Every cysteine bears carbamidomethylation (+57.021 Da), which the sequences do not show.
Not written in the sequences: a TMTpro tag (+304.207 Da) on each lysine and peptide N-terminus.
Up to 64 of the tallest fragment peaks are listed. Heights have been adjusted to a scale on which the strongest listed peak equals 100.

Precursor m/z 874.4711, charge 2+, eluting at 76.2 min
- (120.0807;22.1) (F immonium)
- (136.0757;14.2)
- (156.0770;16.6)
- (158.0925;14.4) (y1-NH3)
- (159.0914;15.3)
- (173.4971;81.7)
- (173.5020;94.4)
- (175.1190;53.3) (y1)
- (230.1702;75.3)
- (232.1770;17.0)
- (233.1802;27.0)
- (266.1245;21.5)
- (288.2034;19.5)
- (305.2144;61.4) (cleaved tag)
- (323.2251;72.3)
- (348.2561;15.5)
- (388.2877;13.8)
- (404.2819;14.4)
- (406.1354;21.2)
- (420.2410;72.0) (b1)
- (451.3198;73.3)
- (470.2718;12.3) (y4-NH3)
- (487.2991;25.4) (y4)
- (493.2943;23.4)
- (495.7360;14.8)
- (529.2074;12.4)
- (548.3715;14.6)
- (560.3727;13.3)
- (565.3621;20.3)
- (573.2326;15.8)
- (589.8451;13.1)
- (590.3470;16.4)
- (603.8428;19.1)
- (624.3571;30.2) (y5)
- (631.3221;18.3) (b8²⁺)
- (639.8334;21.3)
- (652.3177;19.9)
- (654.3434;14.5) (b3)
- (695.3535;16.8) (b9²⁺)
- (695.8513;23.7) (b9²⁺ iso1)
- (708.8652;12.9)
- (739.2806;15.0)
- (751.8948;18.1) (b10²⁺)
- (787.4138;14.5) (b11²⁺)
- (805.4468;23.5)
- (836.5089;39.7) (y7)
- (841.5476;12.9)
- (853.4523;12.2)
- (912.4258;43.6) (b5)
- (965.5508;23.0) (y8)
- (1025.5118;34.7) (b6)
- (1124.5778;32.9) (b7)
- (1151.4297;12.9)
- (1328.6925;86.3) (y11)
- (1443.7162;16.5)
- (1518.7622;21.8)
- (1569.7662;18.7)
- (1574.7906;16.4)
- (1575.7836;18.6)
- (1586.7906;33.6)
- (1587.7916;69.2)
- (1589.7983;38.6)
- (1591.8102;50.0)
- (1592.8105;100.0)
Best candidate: DFSEELVHQLAR
Assignment confidence: 0.99
Alternative assignments: n/a
Elemental formula: C71[13C]7H123N19[15N]2O24 | Theoretical neutral mass: 1746.9225 Da | Mass error: +2.9 ppm | Matched intensity: 34% | Bond coverage: 10 of 11 | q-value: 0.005 | From protein: Fasciculation and elongation protein zeta-1 (Fez1, P97577) | Precursor neutral mass: 1746.928 Da

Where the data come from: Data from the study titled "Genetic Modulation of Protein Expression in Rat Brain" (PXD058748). Sample: Rattus norvegicus. Recorded for this sample: material: whole brain. The sample was digested using trypsin. MS instrument: Orbitrap Fusion | fragmentation: HCD.